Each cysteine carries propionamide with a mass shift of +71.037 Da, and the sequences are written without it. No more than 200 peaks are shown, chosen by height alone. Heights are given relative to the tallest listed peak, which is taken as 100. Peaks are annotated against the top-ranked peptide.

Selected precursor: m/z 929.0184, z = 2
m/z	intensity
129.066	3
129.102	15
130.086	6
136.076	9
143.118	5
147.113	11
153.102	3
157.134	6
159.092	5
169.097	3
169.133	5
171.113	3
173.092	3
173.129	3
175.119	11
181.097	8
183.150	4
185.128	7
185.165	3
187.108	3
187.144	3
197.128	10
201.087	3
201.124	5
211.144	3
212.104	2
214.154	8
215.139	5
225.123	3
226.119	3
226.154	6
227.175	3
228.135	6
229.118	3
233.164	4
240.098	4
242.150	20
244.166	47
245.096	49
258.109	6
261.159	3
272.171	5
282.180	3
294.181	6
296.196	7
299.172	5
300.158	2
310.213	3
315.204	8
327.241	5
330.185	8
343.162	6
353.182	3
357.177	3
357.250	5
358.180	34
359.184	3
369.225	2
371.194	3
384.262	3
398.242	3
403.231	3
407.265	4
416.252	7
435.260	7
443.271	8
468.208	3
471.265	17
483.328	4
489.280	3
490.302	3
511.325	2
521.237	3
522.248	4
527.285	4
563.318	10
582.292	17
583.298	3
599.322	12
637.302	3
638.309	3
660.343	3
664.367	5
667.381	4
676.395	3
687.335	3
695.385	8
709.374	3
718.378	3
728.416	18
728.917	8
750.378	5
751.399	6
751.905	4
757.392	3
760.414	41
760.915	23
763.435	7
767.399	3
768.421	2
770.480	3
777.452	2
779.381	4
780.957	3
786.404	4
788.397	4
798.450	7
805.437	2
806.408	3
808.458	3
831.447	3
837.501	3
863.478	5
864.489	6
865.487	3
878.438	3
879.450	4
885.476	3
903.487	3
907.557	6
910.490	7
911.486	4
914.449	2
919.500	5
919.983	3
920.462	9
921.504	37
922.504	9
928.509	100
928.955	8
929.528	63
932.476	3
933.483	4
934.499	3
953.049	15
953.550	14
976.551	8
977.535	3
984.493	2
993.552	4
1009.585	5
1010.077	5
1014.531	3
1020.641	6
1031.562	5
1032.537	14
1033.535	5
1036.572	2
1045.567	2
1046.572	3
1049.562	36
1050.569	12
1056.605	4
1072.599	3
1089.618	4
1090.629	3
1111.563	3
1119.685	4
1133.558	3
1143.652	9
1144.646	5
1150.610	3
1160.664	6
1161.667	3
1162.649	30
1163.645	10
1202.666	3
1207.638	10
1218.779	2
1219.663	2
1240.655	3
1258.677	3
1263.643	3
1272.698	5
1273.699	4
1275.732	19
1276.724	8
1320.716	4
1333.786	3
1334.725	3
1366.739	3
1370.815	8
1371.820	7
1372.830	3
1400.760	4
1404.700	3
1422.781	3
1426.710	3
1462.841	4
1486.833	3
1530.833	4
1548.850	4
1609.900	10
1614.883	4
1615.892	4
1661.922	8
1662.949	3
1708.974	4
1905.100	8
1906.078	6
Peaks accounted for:
* 147.113 = y1
* 244.166 = y2
* 315.204 = y3
* 416.252 = y4
* 563.318 = y5
* 763.435 = y7
* 864.489 = y8
* 921.504 = y9
* 1049.562 = y10
* 1162.649 = y11
* 1275.732 = y12
* 760.414 = y14 2+
* 225.123 = b2
* 435.260 = b4
* 582.292 = b5
* 695.385 = b6
* 808.458 = b7
* 993.552 = b9
* 129.102 = y1-H2O
* 130.086 = y1-NH3
* 226.154 = y2-H2O
* 398.242 = y4-H2O
* 903.487 = y9-H2O
* 1031.562 = y10-H2O
* 1032.537 = y10-NH3
* 728.416 = y14-CH4SO 2+
* 1614.883 = y15-H2O
* 1615.892 = y15-NH3
* 919.500 = b8-NH3
* 197.128 = a2
* 310.213 = a3
* 407.265 = a4
* 667.381 = a6
* 299.172 = LQG internal
* 358.180 = LPM[+15.9949] internal
* 471.265 = LLPM[+15.9949] internal
* 599.322 = PM[+15.9949]LLQ internal
* 359.184 = LPM[+15.9949] internal isotope
* 583.298 = b5 isotope
* 728.917 = y14-CH4SO 2+ isotope
* 760.915 = y14 2+ isotope
* 865.487 = y8 isotope
* 922.504 = y9 isotope
* 1033.535 = y10-NH3 isotope
* 1050.569 = y10 isotope
* 1163.645 = y11 isotope
* 1276.724 = y12 isotope
Best hit: [-17.0265]-QLLPM[+15.9949]LLQGTSIFTAPK
Match confidence: high, 99%
Mods: cyclisation to pyroglutamate on the N-terminus and oxidation on M5
Chemical formula: C86H141N19O24S
Calculated monoisotopic mass: 1856.0118 Da
Explained intensity: 39%
Bond coverage: 14 of 16
Protein: Helicase MOV-10 (MOV10, Q9HCE1)

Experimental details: The sample comes from Homo sapiens. The study examines how H3.3K27M oncohistones drive CREB5/ID1 expression to sustain stem-like states in diffuse intrinsic pontine glioma (DIPG) cells, and how CREB5 works with the chromatin remodeler BRG1. This dataset is an anti-Flag immunoprecipitation mass spectrometry experiment in DIPG cells, comparing a Flag-tagged bait with an empty vector control. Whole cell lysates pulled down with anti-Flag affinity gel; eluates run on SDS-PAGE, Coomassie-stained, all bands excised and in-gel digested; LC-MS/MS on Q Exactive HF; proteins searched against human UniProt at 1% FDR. Digest: trypsin. Fragment spectra were generated by HCD and measured on Q Exactive HF.